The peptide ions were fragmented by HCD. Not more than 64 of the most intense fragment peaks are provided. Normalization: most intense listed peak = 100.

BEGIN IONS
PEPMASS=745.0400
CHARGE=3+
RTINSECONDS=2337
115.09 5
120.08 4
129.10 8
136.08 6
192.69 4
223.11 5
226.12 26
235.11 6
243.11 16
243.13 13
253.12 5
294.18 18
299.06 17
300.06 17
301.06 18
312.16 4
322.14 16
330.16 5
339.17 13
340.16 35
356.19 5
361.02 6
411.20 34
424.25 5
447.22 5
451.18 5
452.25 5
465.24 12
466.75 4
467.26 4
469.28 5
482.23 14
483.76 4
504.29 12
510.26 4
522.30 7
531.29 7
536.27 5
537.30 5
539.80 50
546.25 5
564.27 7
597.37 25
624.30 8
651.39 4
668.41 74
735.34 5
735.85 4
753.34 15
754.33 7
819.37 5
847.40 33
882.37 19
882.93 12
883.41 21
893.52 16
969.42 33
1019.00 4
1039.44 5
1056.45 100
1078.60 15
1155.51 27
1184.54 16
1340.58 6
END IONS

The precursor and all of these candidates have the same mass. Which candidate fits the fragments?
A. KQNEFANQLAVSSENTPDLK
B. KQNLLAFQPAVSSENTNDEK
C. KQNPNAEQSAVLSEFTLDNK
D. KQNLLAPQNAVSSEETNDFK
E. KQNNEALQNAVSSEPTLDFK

D, that is, KQNLLAPQNAVSSEETNDFK. Matched b and y ion counts: 0 for A, 3 for B, 0 for C, 14 for D and 1 for E.

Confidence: 99%
Ion assignments:
294.18 y2 +FK
624.30 y5 +TND
753.34 y6 +E
882.37 y7 +E
969.42 y8 +S
1056.45 y9 +S
1155.51 y10 +V
1340.58 y12 +NA
597.37 b5
668.41 b6 +A
893.52 b8 +PQ
504.29 b9(2+) +N
1078.60 b10 +A
539.80 b10(2+)
129.10 y1-H2O
735.34 y6-H2O
1039.44 y9-NH3
467.26 b4-NH3
651.39 b6-NH3
531.29 b10-NH3(2+)
226.12 int. PQ
243.11 int. QN
340.16 int. PQN
356.19 int. QNL
411.20 int. APQN
469.28 int. QNLL
510.26 int. PQNAV
120.08 imm. F